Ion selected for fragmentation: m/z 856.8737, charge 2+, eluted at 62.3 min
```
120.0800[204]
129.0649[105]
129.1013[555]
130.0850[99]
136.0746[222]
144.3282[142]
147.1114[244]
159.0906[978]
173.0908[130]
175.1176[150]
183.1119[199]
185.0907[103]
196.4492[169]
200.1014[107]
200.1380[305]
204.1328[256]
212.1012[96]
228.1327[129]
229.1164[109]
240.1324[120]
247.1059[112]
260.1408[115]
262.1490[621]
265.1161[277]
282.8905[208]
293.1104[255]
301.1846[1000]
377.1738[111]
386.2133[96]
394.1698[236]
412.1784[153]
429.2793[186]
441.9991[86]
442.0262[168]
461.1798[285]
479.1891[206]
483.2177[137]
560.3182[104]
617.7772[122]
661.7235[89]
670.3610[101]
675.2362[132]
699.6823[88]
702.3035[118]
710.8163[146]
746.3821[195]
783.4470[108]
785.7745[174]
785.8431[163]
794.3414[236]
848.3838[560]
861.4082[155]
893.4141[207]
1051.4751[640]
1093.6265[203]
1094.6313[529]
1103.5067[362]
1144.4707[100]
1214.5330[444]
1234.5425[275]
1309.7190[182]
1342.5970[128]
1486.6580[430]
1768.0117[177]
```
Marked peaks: {"y1 +K": 147.1114, "y2 +G": 204.1328, "y3 +P": 301.1846, "y4 +K": 429.2793, "y5 +M": 560.3182, "y7 +GE": 746.3821, "y8 +D": 861.4082, "y10 +NQ": 1103.5067, "y11 +M": 1234.5425, "y11^2": 617.7772, "y12^2 +W": 710.8163, "b2 +EY": 293.1104, "b3 +W": 479.1891, "y1-H2O": 129.1013, "y1-NH3": 130.0850, "y12-NH3^2": 702.3035, "b3-H2O": 461.1798, "a2": 265.1161, "immonium Y": 136.0746, "immonium W": 159.0906}
Possible identities:
  EYWMNQDGEMKPGK - 99%
Elemental formula: C74H109N19O24S2
Calculated mass: 1711.7334 Da
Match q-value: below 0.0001
Source protein: Activated RNA polymerase II transcriptional coactivator p15 (sub1, A0A671VHP8)
Observed mass: 1711.733 Da
Probably mixed in: QVGSGAYGTVC(+57.02)SAVDSR (2+, m/z 857.40): y1 175.1176, b2 228.1327, y2 262.1490, y3 377.1738, y7 794.3414, y8 893.4141, y10 1051.4751, y11 1214.5330, y13 1342.5970, y15 1486.6580

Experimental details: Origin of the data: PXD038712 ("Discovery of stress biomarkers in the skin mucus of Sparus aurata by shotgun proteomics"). Species sampled: Sparus aurata. Experimental condition: material: skin mucus; treatment: repeated net-handling. Protease for the digest: trypsin. Spectra were acquired on Q Exactive.